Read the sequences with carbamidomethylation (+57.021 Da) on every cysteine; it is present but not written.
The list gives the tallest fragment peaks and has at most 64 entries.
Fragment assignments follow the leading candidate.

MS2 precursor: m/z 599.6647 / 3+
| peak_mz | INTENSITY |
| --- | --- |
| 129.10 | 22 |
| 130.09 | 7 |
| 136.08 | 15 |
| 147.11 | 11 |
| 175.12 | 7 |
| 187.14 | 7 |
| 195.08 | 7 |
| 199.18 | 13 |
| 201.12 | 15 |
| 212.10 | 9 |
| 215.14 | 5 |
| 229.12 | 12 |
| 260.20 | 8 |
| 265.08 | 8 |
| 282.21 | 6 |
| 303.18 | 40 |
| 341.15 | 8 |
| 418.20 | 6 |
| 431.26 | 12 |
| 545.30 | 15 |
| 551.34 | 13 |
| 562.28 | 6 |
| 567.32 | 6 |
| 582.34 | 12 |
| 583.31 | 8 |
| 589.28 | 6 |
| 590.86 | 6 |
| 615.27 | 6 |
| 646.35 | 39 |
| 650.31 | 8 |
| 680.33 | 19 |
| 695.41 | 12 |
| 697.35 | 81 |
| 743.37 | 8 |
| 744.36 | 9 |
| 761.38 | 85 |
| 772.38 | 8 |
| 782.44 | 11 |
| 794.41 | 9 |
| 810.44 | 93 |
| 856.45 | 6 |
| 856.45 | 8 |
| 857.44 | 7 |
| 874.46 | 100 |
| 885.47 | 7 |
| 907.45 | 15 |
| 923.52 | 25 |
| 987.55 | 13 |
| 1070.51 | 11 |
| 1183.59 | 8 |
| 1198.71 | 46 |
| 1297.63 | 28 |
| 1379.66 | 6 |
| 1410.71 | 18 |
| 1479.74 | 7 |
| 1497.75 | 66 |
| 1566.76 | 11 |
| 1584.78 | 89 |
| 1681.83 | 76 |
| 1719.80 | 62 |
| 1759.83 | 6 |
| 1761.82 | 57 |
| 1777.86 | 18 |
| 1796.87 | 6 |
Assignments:
m/z 129.10: y1-18
m/z 130.09: y1-17
m/z 147.11: y1
m/z 201.12: a2
m/z 229.12: b2
m/z 260.20: y2
m/z 341.15: internal-PEN
m/z 431.26: y4
m/z 545.30: y5
m/z 567.32: b10-18^2
m/z 583.31: b5
m/z 646.35: y6
m/z 680.33: b6-17
m/z 697.35: b6
m/z 743.37: y7-18
m/z 744.36: y7-17
m/z 761.38: y7
m/z 782.44: a7
m/z 810.44: b7
m/z 856.45: y8-18
m/z 857.44: y8-17
m/z 874.46: y8
m/z 923.52: b8
m/z 987.55: y9
Best candidate: DLKPENLLLDTNGNLK
Match probability: 0.65
Other contenders: DLKPENLLLDSQGNLK [0.35]
Precursor neutral mass: 1795.972 Da

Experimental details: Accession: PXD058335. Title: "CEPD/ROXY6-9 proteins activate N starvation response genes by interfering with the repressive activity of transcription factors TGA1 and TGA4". Derived from Arabidopsis thaliana. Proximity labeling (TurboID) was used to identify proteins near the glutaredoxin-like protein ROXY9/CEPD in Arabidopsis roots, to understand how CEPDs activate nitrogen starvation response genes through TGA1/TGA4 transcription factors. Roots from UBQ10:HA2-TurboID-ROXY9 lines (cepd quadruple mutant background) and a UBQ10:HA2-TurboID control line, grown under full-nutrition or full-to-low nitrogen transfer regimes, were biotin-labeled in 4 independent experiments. Sample conditions: strain: Col-0; material: root; treatment: biotin 150 µM, 1 h; extract: streptavidin pull-down of biotinylated proteins. Digestion: trypsin. The experiment used Q Exactive HF as its mass spectrometer. Charge deconvolution was applied to those fragments whose charge was readable.